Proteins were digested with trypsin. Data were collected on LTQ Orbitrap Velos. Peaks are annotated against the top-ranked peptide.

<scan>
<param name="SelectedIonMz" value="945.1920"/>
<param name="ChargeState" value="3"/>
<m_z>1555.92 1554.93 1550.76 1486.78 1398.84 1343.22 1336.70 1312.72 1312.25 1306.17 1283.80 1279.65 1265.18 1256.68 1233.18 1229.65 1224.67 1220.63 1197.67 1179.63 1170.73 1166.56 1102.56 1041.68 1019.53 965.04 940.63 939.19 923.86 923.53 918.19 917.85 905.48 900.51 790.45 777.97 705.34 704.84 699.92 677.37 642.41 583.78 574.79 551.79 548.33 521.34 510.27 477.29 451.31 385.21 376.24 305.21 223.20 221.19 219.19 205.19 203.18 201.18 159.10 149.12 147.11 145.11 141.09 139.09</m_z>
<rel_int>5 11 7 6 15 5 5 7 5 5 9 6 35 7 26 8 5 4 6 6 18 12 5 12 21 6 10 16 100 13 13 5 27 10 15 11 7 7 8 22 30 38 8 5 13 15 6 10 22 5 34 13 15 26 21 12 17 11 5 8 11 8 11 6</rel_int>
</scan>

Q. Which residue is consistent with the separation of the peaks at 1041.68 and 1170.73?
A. The gap amounts to 129.05; the matching residue is glutamate (E) at residue mass 129.04.

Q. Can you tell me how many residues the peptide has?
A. 18 residues in total.

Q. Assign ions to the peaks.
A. 451.31: y(1); 940.63: y(3); 1041.68: y(4); 521.34: y(4)^2; 1170.73: y(5); 1283.80: y(6); 642.41: y(6)^2; 1398.84: y(7); 699.92: y(7)^2; 1554.93: y(9); 777.97: y(9)^2; 965.04: y(12)^2; 1229.65: y(17)^2; 376.24: b(1); 477.29: b(2); 548.33: b(3); 677.37: b(4); 790.45: b(5); 905.48: b(6); 1019.53: b(7); 1166.56: b(8); 1279.65: b(9); 1550.76: b(12); 1102.56: b(8)-64; 923.86: p-64^3; 939.19: p-18^3; 385.21: internal LGVD

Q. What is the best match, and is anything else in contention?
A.
1) [+304.2054]-ATAELDNM[+15.9949]LGVDIETGK[+304.2054]K[+304.2054]	secure

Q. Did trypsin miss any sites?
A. 1 altogether: after K17.

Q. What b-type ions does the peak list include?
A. b1, b2, b3, b4, b5, b6, b7, b8, b9 and b12.

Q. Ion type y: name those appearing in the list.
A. y1, y3, y4, y5, y6, y7, y9, y12 and y17.

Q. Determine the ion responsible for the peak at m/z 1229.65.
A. You are looking at y(17)^2 at m/z 1229.65, which corresponds to the last 17 residues (TAELDNMLGVDIETGKK), charge 2+.